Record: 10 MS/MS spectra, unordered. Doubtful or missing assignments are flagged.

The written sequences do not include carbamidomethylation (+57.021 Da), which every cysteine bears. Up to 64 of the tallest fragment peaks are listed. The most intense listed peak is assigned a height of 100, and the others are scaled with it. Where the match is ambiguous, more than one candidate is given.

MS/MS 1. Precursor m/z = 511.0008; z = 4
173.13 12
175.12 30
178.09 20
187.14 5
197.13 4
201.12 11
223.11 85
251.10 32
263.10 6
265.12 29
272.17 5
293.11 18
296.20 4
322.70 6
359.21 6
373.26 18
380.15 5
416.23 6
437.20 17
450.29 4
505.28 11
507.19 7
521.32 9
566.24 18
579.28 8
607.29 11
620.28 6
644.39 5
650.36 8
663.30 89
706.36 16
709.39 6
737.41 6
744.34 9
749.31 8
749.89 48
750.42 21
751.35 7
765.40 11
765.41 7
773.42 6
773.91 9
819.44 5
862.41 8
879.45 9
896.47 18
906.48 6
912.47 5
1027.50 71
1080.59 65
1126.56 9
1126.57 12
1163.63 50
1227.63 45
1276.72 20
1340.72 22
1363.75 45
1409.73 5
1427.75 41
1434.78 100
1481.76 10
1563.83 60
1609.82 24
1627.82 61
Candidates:
1. YSYEASLM(+15.99)ALHDRDVVR, very high
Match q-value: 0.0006
Neutral mass: 2039.974 Da
Peak annotations: y1 (175.12); y3 (373.26); y5 (644.39); y5²⁺ (322.70); y7 (896.47); y8²⁺ (505.28); y9 (1080.59); y10 (1227.63); y11 (1340.72); y12 (1427.75); y13²⁺ (749.89); y14 (1627.82); b2 (251.10); y7-NH3 (879.45); y10-CH4SO (1163.63); y11-CH4SO (1276.72); y12-CH4SO (1363.75); y12-H2O (1409.73); y13-CH4SO (1434.78); y13-NH3 (1481.76); y14-CH4SO (1563.83); y14-H2O (1609.82); a2 (223.11); int SYE (380.15)

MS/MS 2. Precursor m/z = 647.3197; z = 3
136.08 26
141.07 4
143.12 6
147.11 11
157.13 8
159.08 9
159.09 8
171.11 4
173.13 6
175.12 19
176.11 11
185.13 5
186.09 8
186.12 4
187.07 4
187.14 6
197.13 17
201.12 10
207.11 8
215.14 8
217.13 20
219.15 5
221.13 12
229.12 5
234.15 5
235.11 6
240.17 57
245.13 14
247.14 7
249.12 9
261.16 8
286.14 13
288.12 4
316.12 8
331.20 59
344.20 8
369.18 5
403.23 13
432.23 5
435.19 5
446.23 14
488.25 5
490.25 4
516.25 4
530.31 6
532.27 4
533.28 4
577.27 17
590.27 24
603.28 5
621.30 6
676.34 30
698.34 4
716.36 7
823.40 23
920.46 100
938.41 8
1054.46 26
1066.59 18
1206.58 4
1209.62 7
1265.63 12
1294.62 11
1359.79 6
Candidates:
1. FTGEVSLTGQPFVMDPSK, very high
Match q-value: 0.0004
Neutral mass: 1938.937 Da
Peak annotations: y1 (147.11); y2 (234.15); y3 (331.20); y4 (446.23); y5 (577.27); y6 (676.34); y7 (823.40); y8 (920.46); y11 (1206.58); b2 (249.12); b4 (435.19); b6-H2O (603.28); b7-H2O (716.36); a2 (221.13); int GEV (286.14); int TGE (288.12); int PFV (344.20); int PFVMD (590.27)

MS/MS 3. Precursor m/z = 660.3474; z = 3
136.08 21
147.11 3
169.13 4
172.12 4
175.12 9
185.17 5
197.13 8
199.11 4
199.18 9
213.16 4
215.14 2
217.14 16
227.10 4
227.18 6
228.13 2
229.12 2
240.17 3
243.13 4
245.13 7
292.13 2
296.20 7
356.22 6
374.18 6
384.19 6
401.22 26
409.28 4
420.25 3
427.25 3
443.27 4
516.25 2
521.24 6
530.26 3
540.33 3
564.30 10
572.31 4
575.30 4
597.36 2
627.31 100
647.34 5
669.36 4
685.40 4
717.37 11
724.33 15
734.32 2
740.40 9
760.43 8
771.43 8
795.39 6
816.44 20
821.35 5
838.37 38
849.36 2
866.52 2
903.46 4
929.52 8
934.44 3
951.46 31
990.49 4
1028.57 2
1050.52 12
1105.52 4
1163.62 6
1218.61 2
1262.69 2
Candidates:
1. MIEFPVVLVINCGSSSVK, very high
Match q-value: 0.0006
Neutral mass: 1978.020 Da
Peak annotations: y1 (147.11); y4 (420.25); y6 (564.30); y7 (724.33); y8 (838.37); y9 (951.46); y10 (1050.52); y11 (1163.62); b2 (245.13); b3 (374.18); b4 (521.24); b6 (717.37); b7 (816.44); b8 (929.52); y8-NH3 (821.35); y9-NH3 (934.44); a2 (217.14); int PVV (296.20); int PVVL (409.28)

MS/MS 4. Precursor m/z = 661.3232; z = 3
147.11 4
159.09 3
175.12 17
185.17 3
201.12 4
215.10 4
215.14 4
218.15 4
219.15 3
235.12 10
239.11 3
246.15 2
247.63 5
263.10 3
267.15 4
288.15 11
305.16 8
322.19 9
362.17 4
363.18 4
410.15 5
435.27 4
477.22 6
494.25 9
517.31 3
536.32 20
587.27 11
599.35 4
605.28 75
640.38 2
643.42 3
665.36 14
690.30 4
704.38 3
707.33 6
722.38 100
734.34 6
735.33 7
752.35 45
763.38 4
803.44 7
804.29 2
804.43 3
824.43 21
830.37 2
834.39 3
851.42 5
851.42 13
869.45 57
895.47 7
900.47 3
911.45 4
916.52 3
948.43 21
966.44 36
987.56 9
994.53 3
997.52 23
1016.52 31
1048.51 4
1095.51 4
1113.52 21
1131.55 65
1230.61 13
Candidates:
1. HPAGNQFVDFFGETLFR, very high
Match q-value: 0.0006
Neutral mass: 1980.948 Da
Peak annotations: y1 (175.12); y2 (322.19); y3 (435.27); y4 (536.32); y5 (665.36); y6 (722.38); y7 (869.45); y8 (1016.52); y9 (1131.55); y10 (1230.61); b2 (235.12); b4 (363.18); b5 (477.22); b5²⁺ (239.11); b6 (605.28); b7 (752.35); b8 (851.42); b9 (966.44); b10 (1113.52); y2-NH3 (305.16); y6-H2O (704.38); b3-H2O (288.15); b6-H2O (587.27); b7-H2O (734.34); b7-NH3 (735.33); b8-NH3 (834.39); b9-H2O (948.43); b10-H2O (1095.51); int VD (215.10); int TL (215.14); int DF (263.10); int FVD (362.17)

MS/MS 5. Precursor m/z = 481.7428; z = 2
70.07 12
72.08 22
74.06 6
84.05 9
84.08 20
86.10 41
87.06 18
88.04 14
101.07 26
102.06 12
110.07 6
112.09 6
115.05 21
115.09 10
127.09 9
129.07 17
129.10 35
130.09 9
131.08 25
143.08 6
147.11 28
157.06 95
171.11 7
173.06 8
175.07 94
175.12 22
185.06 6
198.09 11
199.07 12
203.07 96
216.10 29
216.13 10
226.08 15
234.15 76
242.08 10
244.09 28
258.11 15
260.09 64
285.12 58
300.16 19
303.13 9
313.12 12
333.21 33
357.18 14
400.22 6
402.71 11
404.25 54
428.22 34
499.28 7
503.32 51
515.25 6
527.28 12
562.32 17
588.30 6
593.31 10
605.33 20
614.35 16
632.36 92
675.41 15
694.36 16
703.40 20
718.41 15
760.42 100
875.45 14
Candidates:
1. SDGAEVAVSK, very high
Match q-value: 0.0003
Neutral mass: 961.471 Da
Peak annotations: y1 (147.11); y2 (234.15); y3 (333.21); y4 (404.25); y5 (503.32); y6 (632.36); y7 (703.40); y8 (760.42); y9 (875.45); b2 (203.07); b3 (260.09); y1-H2O (129.10); y1-NH3 (130.09); y2-H2O (216.13); y6-H2O (614.35); b2-H2O (185.06); b3-H2O (242.08); b4-H2O (313.12); a2 (175.07); int GA-CO (101.07); int GA (129.07); int VA (171.11); int DG (173.06); int DGA (244.09); int GAE (258.11); int AEV (300.16); int GAEV (357.18); immonium V (72.08); immonium E-H2O (84.05); immonium K-NH3 (84.08); immonium D (88.04); immonium E (102.06)

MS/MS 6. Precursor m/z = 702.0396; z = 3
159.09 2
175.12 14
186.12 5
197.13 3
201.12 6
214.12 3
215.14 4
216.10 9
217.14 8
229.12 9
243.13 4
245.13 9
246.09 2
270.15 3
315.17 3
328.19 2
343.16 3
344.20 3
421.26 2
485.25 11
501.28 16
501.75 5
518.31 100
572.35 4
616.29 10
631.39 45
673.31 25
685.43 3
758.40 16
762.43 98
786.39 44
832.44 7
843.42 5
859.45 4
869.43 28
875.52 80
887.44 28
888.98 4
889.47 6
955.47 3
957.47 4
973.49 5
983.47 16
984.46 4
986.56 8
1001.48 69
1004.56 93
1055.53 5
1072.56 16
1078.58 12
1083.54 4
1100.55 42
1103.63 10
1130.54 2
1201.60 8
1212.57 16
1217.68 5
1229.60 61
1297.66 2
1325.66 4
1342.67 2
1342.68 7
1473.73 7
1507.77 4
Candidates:
1. VRNDMGLTNVEIMIPFVR, very high
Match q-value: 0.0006
Neutral mass: 2103.097 Da
Peak annotations: y1 (175.12); y4 (518.31); y5 (631.39); y6 (762.43); y7 (875.52); y8 (1004.56); y9 (1103.63); y10 (1217.68); b4 (485.25); b5 (616.29); b6 (673.31); b7 (786.39); b8 (887.44); b9 (1001.48); b10 (1100.55); b11 (1229.60); b12 (1342.68); b13 (1473.73); y4-NH3 (501.28); y8-H2O (986.56); b8-H2O (869.43); b9-H2O (983.47); b9-NH3 (984.46); b10-NH3 (1083.54); b11-NH3 (1212.57); b12-NH3 (1325.66); a7 (758.40); a8 (859.45); a9 (973.49); a10 (1072.56); a11 (1201.60); int NV-CO (186.12); int LT-H2O (197.13); int VE-CO (201.12); int NV (214.12); int LT (215.14); int TN (216.10); int IM-CO (217.14); int VE (229.12); int EI (243.13); int IM (245.13); int TNV (315.17); int NVE (343.16); int PFV (344.20)

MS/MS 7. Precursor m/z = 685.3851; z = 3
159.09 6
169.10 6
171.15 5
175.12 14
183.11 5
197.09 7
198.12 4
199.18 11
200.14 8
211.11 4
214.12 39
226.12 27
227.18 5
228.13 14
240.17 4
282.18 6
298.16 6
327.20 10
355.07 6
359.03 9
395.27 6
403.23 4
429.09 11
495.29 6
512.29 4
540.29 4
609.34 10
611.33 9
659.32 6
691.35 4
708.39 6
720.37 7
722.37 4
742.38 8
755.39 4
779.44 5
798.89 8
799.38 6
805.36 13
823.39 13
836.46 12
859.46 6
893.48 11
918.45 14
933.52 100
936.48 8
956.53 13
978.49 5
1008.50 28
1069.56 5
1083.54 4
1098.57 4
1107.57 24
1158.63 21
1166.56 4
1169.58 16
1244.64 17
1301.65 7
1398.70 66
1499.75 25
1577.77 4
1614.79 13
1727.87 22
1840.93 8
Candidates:
1. QAIQTVLAAPQPGAVYSIAR, high
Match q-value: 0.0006
Neutral mass: 2053.133 Da
Peak annotations: y1 (175.12); y5 (609.34); y7 (779.44); y8 (836.46); y9 (933.52); y11 (1158.63); int PGA (226.12); int GAV (228.13)

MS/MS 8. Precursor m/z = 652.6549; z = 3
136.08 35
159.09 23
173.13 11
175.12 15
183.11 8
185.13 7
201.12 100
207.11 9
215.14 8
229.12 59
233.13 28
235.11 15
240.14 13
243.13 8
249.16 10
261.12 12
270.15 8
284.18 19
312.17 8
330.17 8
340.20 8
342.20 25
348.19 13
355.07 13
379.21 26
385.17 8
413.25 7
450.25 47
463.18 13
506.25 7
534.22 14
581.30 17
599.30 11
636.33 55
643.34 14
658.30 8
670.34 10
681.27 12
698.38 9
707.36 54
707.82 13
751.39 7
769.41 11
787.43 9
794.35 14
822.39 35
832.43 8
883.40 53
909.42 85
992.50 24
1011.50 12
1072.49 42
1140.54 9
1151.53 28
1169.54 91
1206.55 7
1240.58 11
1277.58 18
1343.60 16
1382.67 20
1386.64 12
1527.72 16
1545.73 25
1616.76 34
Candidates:
1. VTIDTSVAPYSDAWAGFR, very high
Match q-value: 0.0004
Neutral mass: 1954.943 Da
Peak annotations: y1 (175.12); y3 (379.21); y4 (450.25); y5 (636.33); y6 (707.36); y7 (822.39); y8 (909.42); y9 (1072.49); y10 (1169.54); y11 (1240.58); y14 (1527.72); b2 (201.12); b8 (787.43); y10-H2O (1151.53); b2-H2O (183.11); b6-H2O (599.30); b7-H2O (698.38); b8-H2O (769.41); b16-H2O (1616.76); a2 (173.13); int TI (215.14); int ID (229.12); int PY-CO (233.13); int PY (261.12); int PYSDA (534.22); immonium Y (136.08); immonium W (159.09)

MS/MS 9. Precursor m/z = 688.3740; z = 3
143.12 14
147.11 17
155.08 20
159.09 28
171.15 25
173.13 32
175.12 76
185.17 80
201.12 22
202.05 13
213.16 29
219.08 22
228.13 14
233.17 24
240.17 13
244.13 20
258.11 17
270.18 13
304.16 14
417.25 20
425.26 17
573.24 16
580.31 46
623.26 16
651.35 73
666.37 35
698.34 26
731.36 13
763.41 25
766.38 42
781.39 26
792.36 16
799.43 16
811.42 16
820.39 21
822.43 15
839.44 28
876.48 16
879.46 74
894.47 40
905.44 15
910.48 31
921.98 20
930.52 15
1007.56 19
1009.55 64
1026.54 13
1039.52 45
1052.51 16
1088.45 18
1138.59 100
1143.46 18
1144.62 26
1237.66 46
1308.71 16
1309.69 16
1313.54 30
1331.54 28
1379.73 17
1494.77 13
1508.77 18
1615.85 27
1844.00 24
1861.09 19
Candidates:
1. LVSGVLDAAVVEDEQIHLR, very high
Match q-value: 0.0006
Neutral mass: 2062.100 Da
Peak annotations: y1 (175.12); y3 (425.26); y7 (910.48); y8 (1039.52); y9 (1138.59); y10 (1237.66); y11 (1308.71); y12 (1379.73); y13 (1494.77); b2 (213.16); b15-NH3 (1508.77); b17-H2O²⁺ (879.46); a2 (185.17); int VSG (244.13); int DAA (258.11)

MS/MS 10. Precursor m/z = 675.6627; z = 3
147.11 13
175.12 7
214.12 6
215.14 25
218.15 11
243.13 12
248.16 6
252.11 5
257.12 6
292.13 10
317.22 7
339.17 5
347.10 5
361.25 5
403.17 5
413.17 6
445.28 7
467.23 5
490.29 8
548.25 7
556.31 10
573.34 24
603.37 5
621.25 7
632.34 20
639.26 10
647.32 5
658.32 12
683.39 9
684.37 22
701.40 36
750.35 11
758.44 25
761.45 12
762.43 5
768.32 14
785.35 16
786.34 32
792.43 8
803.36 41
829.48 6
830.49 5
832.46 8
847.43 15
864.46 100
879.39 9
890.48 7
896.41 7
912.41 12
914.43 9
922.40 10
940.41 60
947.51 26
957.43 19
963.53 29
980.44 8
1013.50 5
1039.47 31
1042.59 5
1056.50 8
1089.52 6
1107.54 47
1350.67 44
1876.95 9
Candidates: unidentified
Neutral mass: 2023.966 Da

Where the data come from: organism=Enterobacter cloacae. Enzyme used for proteolysis: trypsin. Measurements were performed with Q Exactive Plus as the instrument. Where isotope peaks gave a fragment's charge, it was converted to its singly charged m/z.